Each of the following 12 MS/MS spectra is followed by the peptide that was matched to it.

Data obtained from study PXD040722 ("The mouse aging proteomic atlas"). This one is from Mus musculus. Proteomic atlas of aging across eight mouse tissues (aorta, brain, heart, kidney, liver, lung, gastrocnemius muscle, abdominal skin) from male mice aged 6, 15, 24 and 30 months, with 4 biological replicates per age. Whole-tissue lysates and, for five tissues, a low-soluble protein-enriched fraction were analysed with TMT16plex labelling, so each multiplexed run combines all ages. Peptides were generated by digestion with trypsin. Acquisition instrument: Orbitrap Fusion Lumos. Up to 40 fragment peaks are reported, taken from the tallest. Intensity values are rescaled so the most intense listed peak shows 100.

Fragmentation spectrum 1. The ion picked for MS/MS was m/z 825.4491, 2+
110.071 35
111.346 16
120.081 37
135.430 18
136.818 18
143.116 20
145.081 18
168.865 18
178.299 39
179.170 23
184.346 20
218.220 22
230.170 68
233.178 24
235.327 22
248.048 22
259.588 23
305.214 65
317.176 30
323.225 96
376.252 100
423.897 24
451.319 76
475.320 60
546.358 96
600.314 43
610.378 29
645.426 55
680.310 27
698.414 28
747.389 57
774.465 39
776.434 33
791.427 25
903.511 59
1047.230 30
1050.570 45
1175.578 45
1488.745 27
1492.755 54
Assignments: 451.32 is y1, 600.31 is y2, 747.39 is y3, 1175.58 is y7, 376.25 is b1, 475.32 is b2, 546.36 is b3, 645.43 is b4, 774.47 is b5, 903.51 is b6, 1050.57 is b7, 120.08 is immonium F, 305.21 is intact tag
Possible identities: {"[+304.2071]-AVAVEEFC[+45.9877]K[+304.2071]": "90%"}
Taxon: Mus musculus | Precursor neutral mass: 1648.884 Da

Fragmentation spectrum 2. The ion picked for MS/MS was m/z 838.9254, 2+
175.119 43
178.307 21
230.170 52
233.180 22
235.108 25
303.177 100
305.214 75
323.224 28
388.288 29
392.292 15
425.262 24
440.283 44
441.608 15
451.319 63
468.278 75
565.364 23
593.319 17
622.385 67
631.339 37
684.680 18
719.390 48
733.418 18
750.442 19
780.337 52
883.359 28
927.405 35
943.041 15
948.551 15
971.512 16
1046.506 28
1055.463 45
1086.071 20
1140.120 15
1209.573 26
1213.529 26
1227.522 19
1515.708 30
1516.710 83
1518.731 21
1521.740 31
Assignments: 451.32 is y1, 565.36 is y2, 622.39 is y3, 750.44 is y4, 1046.51 is y6, 1209.57 is y7, 468.28 is b1, 631.34 is b2, 780.34 is b3, 927.41 is b4, 1055.46 is b5, 733.42 is y4-NH3, 440.28 is a1, 305.21 is intact tag
Possible identities: {"[+304.2071]-YYC[+45.9877]FQGNK[+304.2071]": "90%"}
Precursor neutral mass: 1675.836 Da

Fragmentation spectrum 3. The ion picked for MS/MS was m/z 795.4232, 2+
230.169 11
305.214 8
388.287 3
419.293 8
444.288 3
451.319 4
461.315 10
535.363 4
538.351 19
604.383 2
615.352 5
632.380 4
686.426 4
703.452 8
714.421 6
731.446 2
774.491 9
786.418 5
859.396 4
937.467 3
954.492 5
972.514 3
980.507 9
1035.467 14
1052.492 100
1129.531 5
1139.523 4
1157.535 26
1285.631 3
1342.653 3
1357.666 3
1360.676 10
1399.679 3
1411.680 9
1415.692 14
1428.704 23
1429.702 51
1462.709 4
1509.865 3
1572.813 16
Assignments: 451.32 is y1, 538.35 is y2, 859.40 is y5, 1129.53 is y8, 461.32 is b1, 632.38 is b3, 731.45 is b4, 937.47 is b6, 1052.49 is b7, 1139.52 is b8, 615.35 is b3-NH3, 714.42 is b4-NH3, 1035.47 is b7-NH3, 604.38 is a3, 703.45 is a4, 786.42 is prec-H2O++, 305.21 is intact tag
Possible identities: {"[+304.2071]-RGNVC[+45.9877]GDSK[+304.2071]": "90%"}
Taxon: Mus musculus | Precursor neutral mass: 1588.832 Da

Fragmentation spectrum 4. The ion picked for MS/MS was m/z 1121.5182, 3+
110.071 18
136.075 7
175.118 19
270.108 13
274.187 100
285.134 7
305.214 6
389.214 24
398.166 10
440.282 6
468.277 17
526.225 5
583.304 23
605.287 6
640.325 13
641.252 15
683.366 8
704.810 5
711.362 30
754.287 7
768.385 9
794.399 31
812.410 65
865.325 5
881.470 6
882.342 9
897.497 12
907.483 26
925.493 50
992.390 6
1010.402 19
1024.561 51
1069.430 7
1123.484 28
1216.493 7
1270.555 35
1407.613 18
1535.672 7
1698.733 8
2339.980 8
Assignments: 175.12 is y1, 274.19 is y2, 389.21 is y3, 605.29 is y5, 754.29 is y6, 882.34 is y7, 1010.40 is y8, 1123.48 is y9, 1270.56 is y10, 1407.61 is y11, 1535.67 is y12, 1698.73 is y13, 468.28 is b1, 583.30 is b2, 640.33 is b3, 711.36 is b4, 812.41 is b5, 925.49 is b6, 1024.56 is b7, 992.39 is y8-H2O, 794.40 is b5-H2O, 907.48 is b6-H2O, 440.28 is a1, 683.37 is a4, 897.50 is a6, 270.11 is internal PGD, 285.13 is internal HF, 398.17 is internal PGDQ, 526.23 is internal PGDQGA, 110.07 is immonium H, 136.08 is immonium Y, 305.21 is intact tag
Possible identities: {"[+304.2071]-YDGATIVPGDQGADYQHFIQQC[+45.9877]TDDVR": "90%"}
Taxon: Mus musculus | Precursor neutral mass: 3361.533 Da

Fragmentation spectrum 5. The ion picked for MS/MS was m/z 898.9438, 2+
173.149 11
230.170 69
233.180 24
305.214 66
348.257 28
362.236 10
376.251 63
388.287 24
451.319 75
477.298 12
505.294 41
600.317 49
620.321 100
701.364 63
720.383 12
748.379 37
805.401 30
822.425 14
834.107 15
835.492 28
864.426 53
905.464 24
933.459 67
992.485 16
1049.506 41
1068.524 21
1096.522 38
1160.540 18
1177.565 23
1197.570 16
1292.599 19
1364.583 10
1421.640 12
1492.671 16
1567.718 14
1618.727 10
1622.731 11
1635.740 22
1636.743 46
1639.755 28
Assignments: 451.32 is y1, 600.32 is y2, 701.36 is y3, 864.43 is y4, 992.49 is y5, 1049.51 is y6, 1177.57 is y7, 1292.60 is y8, 1421.64 is y9, 376.25 is b1, 505.29 is b2, 620.32 is b3, 748.38 is b4, 805.40 is b5, 933.46 is b6, 1096.52 is b7, 1197.57 is b8, 1160.54 is y7-NH3, 348.26 is a1, 477.30 is a2, 720.38 is a4, 905.46 is a6, 1068.52 is a7, 305.21 is intact tag
Possible identities: {"[+304.2071]-AEDQGQYTC[+45.9877]K[+304.2071]": "90%"}
Taxon: Mus musculus | Precursor neutral mass: 1795.873 Da

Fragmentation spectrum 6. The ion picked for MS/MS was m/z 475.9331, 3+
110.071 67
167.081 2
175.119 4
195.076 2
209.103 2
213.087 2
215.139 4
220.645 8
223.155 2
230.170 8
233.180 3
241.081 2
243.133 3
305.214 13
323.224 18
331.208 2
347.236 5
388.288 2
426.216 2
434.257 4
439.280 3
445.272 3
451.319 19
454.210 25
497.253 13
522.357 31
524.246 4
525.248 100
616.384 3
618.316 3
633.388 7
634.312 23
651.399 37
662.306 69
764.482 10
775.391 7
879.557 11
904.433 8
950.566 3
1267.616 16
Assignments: 451.32 is y1, 522.36 is y2, 651.40 is y3, 764.48 is y4, 454.21 is b1, 525.25 is b2, 662.31 is b3, 775.39 is b4, 904.43 is b5, 633.39 is y3-H2O, 426.22 is a1, 497.25 is a2, 634.31 is a3, 209.10 is internal AH, 215.14 is internal IE-CO, 243.13 is internal IE, 110.07 is immonium H, 305.21 is intact tag
Possible identities: {"[+304.2071]-C[+45.9877]AHIEAK[+304.2071]": "90%"}
Taxon: Mus musculus | Precursor neutral mass: 1424.777 Da

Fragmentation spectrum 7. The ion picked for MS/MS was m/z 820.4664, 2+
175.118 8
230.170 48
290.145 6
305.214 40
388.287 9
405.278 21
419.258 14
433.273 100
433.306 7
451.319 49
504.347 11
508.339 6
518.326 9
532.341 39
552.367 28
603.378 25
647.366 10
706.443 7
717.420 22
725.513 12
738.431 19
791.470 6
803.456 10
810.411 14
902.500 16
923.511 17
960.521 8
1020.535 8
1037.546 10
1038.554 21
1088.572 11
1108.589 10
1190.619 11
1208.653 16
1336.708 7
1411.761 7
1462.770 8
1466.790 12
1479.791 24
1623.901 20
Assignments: 451.32 is y1, 552.37 is y2, 738.43 is y4, 923.51 is y6, 1037.55 is y7, 1108.59 is y8, 433.27 is b1, 532.34 is b2, 603.38 is b3, 717.42 is b4, 902.50 is b6, 1088.57 is b8, 433.31 is y1-H2O, 1020.54 is y7-NH3, 405.28 is a1, 504.35 is a2, 305.21 is intact tag
Possible identities: {"(+304.21)-QVANGQGETK(+304.21)": "99%"}
Theoretical neutral mass: 1638.9186 Da | Taxon: Mus musculus | Precursor neutral mass: 1638.918 Da

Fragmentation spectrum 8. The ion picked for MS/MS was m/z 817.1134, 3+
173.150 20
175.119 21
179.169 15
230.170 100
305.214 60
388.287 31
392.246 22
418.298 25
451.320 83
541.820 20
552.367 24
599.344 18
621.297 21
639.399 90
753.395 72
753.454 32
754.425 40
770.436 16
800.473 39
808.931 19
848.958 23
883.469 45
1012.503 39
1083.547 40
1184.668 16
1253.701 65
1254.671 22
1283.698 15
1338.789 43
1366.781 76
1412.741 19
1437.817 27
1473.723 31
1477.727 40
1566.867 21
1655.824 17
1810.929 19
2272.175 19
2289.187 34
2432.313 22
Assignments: 451.32 is y1, 552.37 is y2, 639.40 is y3, 754.43 is y4, 883.47 is y5, 1012.50 is y6, 1083.55 is y7, 392.25 is b1, 541.82 is b4++, 1253.70 is b6, 1366.78 is b7, 1437.82 is b8, 1566.87 is b9, 1810.93 is b11, 1338.79 is a7, 305.21 is intact tag
Possible identities: {"(+304.21)-SK(+304.21)EENGLAEEDSTK(+304.21)": "99%"}
Theoretical neutral mass: 2448.3165 Da | Taxon: Mus musculus | Precursor neutral mass: 2448.318 Da

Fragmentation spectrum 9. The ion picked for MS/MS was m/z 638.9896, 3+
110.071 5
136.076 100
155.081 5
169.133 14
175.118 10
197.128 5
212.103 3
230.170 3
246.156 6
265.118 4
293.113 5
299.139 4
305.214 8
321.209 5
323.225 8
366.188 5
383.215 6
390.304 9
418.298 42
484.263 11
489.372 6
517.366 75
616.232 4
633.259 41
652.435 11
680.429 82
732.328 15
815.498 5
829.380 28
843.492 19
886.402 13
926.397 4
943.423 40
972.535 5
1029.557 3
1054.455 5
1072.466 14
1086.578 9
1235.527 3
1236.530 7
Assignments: 175.12 is y1, 246.16 is y2, 383.22 is y3, 484.26 is y4, 633.26 is y5, 732.33 is y6, 829.38 is y7, 886.40 is y8, 943.42 is y9, 1072.47 is y10, 1235.53 is y11, 418.30 is b1, 517.37 is b2, 680.43 is b3, 843.49 is b4, 972.54 is b5, 1029.56 is b6, 1086.58 is b7, 366.19 is y3-NH3, 616.23 is y5-NH3, 926.40 is y9-NH3, 1054.46 is y10-H2O, 390.30 is a1, 489.37 is a2, 652.44 is a3, 815.50 is a4, 155.08 is internal GP, 169.13 is internal PV-CO, 197.13 is internal PV, 212.10 is internal GGP, 265.12 is internal YE-CO, 293.11 is internal YE, 110.07 is immonium H, 136.08 is immonium Y, 305.21 is intact tag
Possible identities: {"[+304.2071]-LVYYEGGPVC[+45.9877]THAR": "90%"}
Taxon: Mus musculus | Precursor neutral mass: 1913.947 Da

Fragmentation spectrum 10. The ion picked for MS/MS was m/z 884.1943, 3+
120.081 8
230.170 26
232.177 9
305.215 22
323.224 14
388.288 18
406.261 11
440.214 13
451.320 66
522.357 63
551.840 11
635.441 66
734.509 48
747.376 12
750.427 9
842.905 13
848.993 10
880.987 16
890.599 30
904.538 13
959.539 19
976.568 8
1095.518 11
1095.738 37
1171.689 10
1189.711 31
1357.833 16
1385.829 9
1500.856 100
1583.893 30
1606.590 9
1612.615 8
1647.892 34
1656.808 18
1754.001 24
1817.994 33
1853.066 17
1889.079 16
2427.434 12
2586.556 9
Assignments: 451.32 is y1, 522.36 is y2, 635.44 is y3, 734.51 is y4, 890.60 is y6, 406.26 is b1, 551.84 is b4++, 1189.71 is b5, 1385.83 is b7, 1500.86 is b8, 1647.89 is b9, 880.99 is b10++, 1817.99 is b11, 1171.69 is b5-H2O, 1583.89 is b9-CH4SO, 1754.00 is b11-CH4SO, 1853.07 is b12-CH4SO, 1357.83 is a7, 305.22 is intact tag
Possible identities: {"(+304.21)-TK(+304.21)YTSPVDM(+15.99)LGVVLAK(+304.21)": "99%"}
Theoretical neutral mass: 2649.5597 Da | Taxon: Mus musculus | Precursor neutral mass: 2649.561 Da

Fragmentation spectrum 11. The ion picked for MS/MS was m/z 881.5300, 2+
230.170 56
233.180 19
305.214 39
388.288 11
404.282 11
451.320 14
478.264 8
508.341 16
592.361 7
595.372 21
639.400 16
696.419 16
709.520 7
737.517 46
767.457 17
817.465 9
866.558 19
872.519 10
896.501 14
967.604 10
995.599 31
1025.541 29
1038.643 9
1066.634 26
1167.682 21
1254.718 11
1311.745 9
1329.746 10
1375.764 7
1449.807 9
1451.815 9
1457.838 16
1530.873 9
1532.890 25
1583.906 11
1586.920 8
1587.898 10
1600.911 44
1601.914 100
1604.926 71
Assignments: 451.32 is y1, 508.34 is y2, 595.37 is y3, 696.42 is y4, 767.46 is y5, 896.50 is y6, 1025.54 is y7, 737.52 is b1, 866.56 is b2, 995.60 is b3, 1066.63 is b4, 1167.68 is b5, 1254.72 is b6, 1311.75 is b7, 709.52 is a1, 967.60 is a3, 1038.64 is a4, 872.52 is prec-H2O++, 305.21 is intact tag
Possible identities: {"(+304.21)-K(+304.21)EEATSGK(+304.21)": "99%"}
Theoretical neutral mass: 1761.0454 Da | Precursor neutral mass: 1761.045 Da

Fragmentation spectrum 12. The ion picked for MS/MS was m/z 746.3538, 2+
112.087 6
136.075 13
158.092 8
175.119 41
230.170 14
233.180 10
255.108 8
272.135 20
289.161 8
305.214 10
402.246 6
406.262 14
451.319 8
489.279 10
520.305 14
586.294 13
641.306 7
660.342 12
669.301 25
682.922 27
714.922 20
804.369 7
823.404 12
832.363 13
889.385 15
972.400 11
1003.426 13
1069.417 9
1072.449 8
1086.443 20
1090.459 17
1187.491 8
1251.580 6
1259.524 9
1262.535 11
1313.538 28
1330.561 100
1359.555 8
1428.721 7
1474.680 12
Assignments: 175.12 is y1, 289.16 is y2, 402.25 is y3, 489.28 is y4, 660.34 is y6, 823.40 is y7, 972.40 is y8, 1086.44 is y9, 406.26 is b1, 520.31 is b2, 669.30 is b3, 832.36 is b4, 889.39 is b5, 1003.43 is b6, 1090.46 is b7, 158.09 is y1-NH3, 272.14 is y2-NH3, 586.29 is y5-NH3, 1069.42 is y9-NH3, 1072.45 is b7-H2O, 641.31 is a3, 804.37 is a4, 112.09 is immonium R-NH3, 136.08 is immonium Y, 305.21 is intact tag
Possible identities: {"[+304.2071]-TNC[+45.9877]YGNSLNR": "90%"}
Taxon: Mus musculus | Precursor neutral mass: 1490.693 Da